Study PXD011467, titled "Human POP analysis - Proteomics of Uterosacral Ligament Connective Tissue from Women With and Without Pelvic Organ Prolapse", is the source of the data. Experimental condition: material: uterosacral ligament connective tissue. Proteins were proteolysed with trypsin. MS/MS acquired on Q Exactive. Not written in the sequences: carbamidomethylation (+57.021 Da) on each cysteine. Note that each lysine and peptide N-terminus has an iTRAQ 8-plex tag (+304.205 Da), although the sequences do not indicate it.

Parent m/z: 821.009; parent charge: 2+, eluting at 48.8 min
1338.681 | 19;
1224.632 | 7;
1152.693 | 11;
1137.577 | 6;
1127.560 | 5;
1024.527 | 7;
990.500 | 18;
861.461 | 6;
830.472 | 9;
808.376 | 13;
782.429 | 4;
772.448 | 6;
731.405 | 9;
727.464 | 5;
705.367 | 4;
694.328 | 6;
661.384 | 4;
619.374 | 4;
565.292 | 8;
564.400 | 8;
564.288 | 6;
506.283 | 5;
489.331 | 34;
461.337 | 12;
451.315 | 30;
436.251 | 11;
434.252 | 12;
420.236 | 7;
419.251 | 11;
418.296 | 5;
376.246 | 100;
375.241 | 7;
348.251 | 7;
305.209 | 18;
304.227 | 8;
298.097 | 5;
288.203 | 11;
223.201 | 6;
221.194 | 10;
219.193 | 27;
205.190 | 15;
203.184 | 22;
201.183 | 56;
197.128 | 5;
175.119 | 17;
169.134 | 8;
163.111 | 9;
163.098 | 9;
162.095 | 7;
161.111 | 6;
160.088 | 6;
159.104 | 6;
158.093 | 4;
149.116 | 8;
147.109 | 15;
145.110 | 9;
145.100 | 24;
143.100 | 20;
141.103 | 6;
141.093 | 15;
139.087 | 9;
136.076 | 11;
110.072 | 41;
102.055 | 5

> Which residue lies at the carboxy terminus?
Lysine, i.e. K.

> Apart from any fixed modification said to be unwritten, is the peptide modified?
Modifications to report: none.

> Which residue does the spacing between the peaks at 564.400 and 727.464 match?
The gap amounts to 163.064; the matching residue is tyrosine (Y) at residue mass 163.063.

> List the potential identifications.
AIPVTQYLK
Est. probability: 98%

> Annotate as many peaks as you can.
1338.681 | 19 ?;
1224.632 | 7 ?;
1152.693 | 11 y7;
1137.577 | 6 ?;
1127.560 | 5 ?;
1024.527 | 7 ?;
990.500 | 18 ?;
861.461 | 6 ?;
830.472 | 9 ?;
808.376 | 13 ?;
782.429 | 4 ?;
772.448 | 6 ?;
731.405 | 9 ?;
727.464 | 5 y3;
705.367 | 4 ?;
694.328 | 6 ?;
661.384 | 4 ?;
619.374 | 4 ?;
565.292 | 8 ?;
564.400 | 8 y2;
564.288 | 6 ?;
506.283 | 5 ?;
489.331 | 34 b2;
461.337 | 12 a2;
451.315 | 30 y1;
436.251 | 11 ?;
434.252 | 12 ?;
420.236 | 7 ?;
419.251 | 11 ?;
418.296 | 5 ?;
376.246 | 100 b1;
375.241 | 7 ?;
348.251 | 7 a1;
305.209 | 18 cleaved tag;
304.227 | 8 ?;
298.097 | 5 ?;
288.203 | 11 ?;
223.201 | 6 ?;
221.194 | 10 ?;
219.193 | 27 ?;
205.190 | 15 ?;
203.184 | 22 ?;
201.183 | 56 ?;
197.128 | 5 ?;
175.119 | 17 ?;
169.134 | 8 ?;
163.111 | 9 ?;
163.098 | 9 ?;
162.095 | 7 ?;
161.111 | 6 ?;
160.088 | 6 ?;
159.104 | 6 ?;
158.093 | 4 ?;
149.116 | 8 ?;
147.109 | 15 ?;
145.110 | 9 ?;
145.100 | 24 ?;
143.100 | 20 ?;
141.103 | 6 ?;
141.093 | 15 ?;
139.087 | 9 ?;
136.076 | 11 immonium Y;
110.072 | 41 ?;
102.055 | 5 ?

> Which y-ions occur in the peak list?
y1, y2, y3 and y7.

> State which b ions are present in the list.
b1 and b2.

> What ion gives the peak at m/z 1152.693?
m/z 1152.693 is labelled y7, which refers to the last 7 residues (PVTQYLK), charge 1+.

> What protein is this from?
Afamin (AFM, P43652), residues 206 to 214.